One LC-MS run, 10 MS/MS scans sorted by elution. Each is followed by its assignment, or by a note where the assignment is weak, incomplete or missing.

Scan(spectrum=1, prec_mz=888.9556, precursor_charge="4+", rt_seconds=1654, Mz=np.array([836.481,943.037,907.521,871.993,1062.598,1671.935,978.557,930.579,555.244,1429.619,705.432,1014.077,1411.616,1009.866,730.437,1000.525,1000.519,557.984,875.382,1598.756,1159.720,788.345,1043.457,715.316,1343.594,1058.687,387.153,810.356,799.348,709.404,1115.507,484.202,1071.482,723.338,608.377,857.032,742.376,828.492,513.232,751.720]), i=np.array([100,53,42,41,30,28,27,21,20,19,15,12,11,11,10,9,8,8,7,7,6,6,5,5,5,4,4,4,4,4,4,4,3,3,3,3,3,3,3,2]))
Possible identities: no confident match

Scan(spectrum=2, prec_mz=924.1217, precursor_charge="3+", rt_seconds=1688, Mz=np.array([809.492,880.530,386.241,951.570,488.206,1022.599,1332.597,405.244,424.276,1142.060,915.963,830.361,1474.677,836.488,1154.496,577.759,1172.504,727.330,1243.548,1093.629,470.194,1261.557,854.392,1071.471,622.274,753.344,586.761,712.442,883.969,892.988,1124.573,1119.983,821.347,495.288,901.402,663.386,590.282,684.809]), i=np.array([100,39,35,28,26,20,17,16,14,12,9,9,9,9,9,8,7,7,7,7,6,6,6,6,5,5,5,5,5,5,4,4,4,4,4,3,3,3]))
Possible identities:
1. AAEDTPPATASSDSSSTTAAAAPAK[Formyl]VPAAK, weak, 40%
Ion assignments:
m/z 386.241: y4
m/z 405.244: y8²⁺
m/z 470.194: b5-H2O
m/z 488.206: b5
m/z 712.442: y7
m/z 753.344: b8
m/z 809.492: y8
m/z 854.392: b9
m/z 880.530: y9
m/z 951.570: y10
m/z 1022.599: y11
m/z 1093.629: y12
m/z 1142.060: y25²⁺

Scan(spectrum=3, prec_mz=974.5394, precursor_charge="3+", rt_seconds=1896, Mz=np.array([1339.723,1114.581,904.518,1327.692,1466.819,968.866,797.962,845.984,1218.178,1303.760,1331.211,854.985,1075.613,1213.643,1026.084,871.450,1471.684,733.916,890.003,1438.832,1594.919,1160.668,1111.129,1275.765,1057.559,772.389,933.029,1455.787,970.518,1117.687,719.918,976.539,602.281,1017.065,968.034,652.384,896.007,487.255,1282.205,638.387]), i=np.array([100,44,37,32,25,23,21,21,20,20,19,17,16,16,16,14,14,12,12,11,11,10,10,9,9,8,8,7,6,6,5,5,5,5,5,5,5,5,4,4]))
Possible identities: none found

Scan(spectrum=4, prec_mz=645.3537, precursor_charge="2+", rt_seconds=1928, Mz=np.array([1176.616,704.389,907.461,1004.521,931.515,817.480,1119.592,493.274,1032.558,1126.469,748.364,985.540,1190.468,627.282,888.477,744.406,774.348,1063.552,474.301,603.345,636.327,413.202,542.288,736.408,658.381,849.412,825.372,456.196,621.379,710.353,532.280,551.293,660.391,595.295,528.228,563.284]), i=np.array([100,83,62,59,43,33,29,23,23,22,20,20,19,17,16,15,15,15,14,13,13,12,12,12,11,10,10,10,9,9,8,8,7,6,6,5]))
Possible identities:
1. IGSTNITES[Formyl]IVK, strong, 85%
Monoisotopic mass: 1288.6874 Da
Share of listed intensity explained: 44%
Ion assignments:
m/z 474.301: y4
m/z 551.293: y10-H2O²⁺
m/z 603.345: y5
m/z 704.389: y6
m/z 817.480: y7
m/z 931.515: y8
m/z 1032.558: y9
m/z 1119.592: y10
m/z 1176.616: y11

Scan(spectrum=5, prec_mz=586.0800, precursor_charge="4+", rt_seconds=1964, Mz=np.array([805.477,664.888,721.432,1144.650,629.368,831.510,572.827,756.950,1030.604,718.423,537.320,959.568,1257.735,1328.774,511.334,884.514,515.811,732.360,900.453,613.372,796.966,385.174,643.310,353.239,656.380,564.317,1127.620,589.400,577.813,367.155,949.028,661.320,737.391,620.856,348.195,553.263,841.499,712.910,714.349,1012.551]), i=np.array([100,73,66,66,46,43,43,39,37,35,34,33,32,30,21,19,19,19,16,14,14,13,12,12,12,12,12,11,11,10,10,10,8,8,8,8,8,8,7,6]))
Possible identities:
1. LYAPESAPALALNAQIEK[Carbamidomethyl]TKR, very weak, 35%
2. LYAPESAPALALNAQIEKTK[Carbamidomethyl]R, very weak, 35%
Ion assignments (top candidate):
m/z 348.195: b3
m/z 385.174: int(APES)
m/z 515.811: y8²⁺
m/z 537.320: y14³⁺
m/z 553.263: int(PESAPA)
m/z 564.317: y9-NH3²⁺
m/z 572.827: y9²⁺
m/z 620.856: y10-NH3²⁺
m/z 629.368: y10²⁺
m/z 643.310: b6-H2O
m/z 656.380: y11-NH3²⁺
m/z 661.320: b6
m/z 664.888: y11²⁺
m/z 714.349: b7-H2O
m/z 718.423: y5
m/z 721.432: y12²⁺
m/z 732.360: b7
m/z 756.950: y13²⁺
m/z 796.966: y14-NH3²⁺
m/z 805.477: y14²⁺
m/z 831.510: y6
m/z 884.514: y16²⁺
m/z 900.453: b9
m/z 949.028: y17²⁺
m/z 959.568: y7
m/z 1030.604: y8
m/z 1127.620: y9-NH3
m/z 1144.650: y9
m/z 1257.735: y10
m/z 1328.774: y11

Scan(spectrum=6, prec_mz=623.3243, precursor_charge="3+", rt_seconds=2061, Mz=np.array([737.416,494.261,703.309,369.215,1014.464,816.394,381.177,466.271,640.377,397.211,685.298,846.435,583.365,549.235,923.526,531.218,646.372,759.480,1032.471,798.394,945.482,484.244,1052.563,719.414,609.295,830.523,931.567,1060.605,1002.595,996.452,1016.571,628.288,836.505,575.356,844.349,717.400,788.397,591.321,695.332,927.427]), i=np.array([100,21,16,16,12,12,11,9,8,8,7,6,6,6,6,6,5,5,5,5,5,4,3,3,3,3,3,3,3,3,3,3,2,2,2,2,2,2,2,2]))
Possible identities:
1. GLM[Oxidation]SGSPGIESVPGPELPK, strong, 90%
Monoisotopic mass: 1866.9397 Da
Share of listed intensity explained: 78%
Ion assignments:
m/z 369.215: y7²⁺
m/z 381.177: int(PGPE)
m/z 397.211: int(PGIE)
m/z 484.244: int(PGIES)
m/z 494.261: int(PGPEL)
m/z 531.218: b6-H2O
m/z 549.235: b6
m/z 640.377: y6
m/z 685.298: b8-H2O
m/z 703.309: b8
m/z 719.414: y7-H2O
m/z 737.416: y7
m/z 788.397: a9
m/z 798.394: b9-H2O
m/z 816.394: b9
m/z 923.526: y9
m/z 927.427: b10-H2O
m/z 1014.464: b11-H2O
m/z 1032.471: b11
m/z 1052.563: y10

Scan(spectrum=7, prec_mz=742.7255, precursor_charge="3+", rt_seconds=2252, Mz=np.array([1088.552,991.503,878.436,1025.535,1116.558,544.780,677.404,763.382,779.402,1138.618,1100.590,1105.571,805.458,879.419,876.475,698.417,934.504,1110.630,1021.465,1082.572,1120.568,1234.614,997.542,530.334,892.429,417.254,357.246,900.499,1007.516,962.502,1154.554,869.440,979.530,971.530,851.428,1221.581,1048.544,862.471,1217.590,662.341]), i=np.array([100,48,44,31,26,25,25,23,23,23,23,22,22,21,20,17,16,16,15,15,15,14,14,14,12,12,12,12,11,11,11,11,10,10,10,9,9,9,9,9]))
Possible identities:
1. KK[Formyl]FETLSYLPDLTDSELAK, very weak, 10%
2. K[Formyl]KFETLSYLPDLTDSELAK, very weak, 10%
3. KKFETLS[Formyl]YLPDLTDSELAK, very weak, 10%
Ion assignments (top candidate):
m/z 544.780: y10²⁺
m/z 763.382: y7
m/z 862.471: b7
m/z 876.475: y8
m/z 991.503: y9
m/z 997.542: a8
m/z 1007.516: b8-H2O
m/z 1025.535: b8
m/z 1088.552: y10
m/z 1110.630: a9
m/z 1138.618: b9

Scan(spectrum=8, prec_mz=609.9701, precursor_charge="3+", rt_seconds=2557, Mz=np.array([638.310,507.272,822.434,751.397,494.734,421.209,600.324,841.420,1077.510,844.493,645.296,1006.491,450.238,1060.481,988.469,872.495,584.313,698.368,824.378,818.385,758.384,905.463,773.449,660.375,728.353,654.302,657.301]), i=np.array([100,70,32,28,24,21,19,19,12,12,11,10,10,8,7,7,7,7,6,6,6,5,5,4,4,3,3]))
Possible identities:
1. LANQW[Dioxidation]LTM[Oxidation]ALMGGFAR, very weak, 35%
Ion assignments:
m/z 507.272: y5
m/z 638.310: y6
m/z 645.296: b5
m/z 751.397: y7
m/z 758.384: b6
m/z 822.434: y8
m/z 841.420: b7-H2O
m/z 988.469: b8-H2O
m/z 1060.481: b9-NH3
m/z 1077.510: b9

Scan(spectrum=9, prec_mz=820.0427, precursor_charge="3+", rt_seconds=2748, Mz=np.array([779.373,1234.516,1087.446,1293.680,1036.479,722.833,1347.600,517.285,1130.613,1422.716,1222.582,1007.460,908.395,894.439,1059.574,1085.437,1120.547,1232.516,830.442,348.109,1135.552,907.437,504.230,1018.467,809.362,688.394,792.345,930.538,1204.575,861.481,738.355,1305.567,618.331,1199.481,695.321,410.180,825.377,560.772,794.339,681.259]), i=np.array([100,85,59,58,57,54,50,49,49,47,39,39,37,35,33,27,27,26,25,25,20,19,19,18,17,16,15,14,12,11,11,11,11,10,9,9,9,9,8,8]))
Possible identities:
1. WVDFFNPDSQSVEW[Dioxidation]ATPWSK, weak, 40%
Ion assignments:
m/z 517.285: y4
m/z 618.331: y5
m/z 695.321: b5
m/z 792.345: b6-NH3
m/z 809.362: b6
m/z 825.377: y14²⁺
m/z 907.437: y7
m/z 1018.467: y8-H2O
m/z 1036.479: y8
m/z 1135.552: y9
m/z 1204.575: y10-H2O
m/z 1222.582: y10
m/z 1305.567: b11-H2O

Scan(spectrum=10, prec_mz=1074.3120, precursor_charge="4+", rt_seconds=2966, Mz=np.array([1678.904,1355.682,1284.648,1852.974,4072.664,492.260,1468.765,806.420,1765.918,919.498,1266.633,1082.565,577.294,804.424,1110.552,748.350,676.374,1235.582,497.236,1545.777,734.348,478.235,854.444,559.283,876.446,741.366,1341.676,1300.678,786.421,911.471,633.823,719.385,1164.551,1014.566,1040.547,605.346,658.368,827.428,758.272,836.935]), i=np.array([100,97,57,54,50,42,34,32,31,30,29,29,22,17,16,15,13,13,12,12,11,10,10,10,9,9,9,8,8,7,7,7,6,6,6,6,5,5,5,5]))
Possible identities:
1. TTFQVVQPINGDPFIGSLETPVTSSPLIAW[Oxidation]YLSNLPGYR, weak, 40%
Ion assignments:
m/z 478.235: b4
m/z 492.260: y4
m/z 497.236: int(PINGD)
m/z 559.283: b5-H2O
m/z 577.294: b5
m/z 605.346: y5
m/z 633.823: y10-H2O²⁺
m/z 658.368: b6-H2O
m/z 676.374: b6
m/z 719.385: y6
m/z 786.421: b7-H2O
m/z 804.424: b7
m/z 806.420: y7
m/z 919.498: y8
m/z 1014.566: b9
m/z 1082.565: y9
m/z 1266.633: y10-H2O
m/z 1284.648: y10
m/z 1300.678: b12
m/z 1355.682: y11
m/z 1468.765: y12
m/z 1678.904: y14
m/z 1765.918: y15
m/z 1852.974: y16

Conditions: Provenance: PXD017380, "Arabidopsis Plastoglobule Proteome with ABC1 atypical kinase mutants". This one is from Arabidopsis thaliana. Experimental condition: strain: Col-0; time: 2.5 weeks growth; medium: soil, 16 hour photoperiod. Protease for the digest: trypsin. The spectra were recorded on Q Exactive.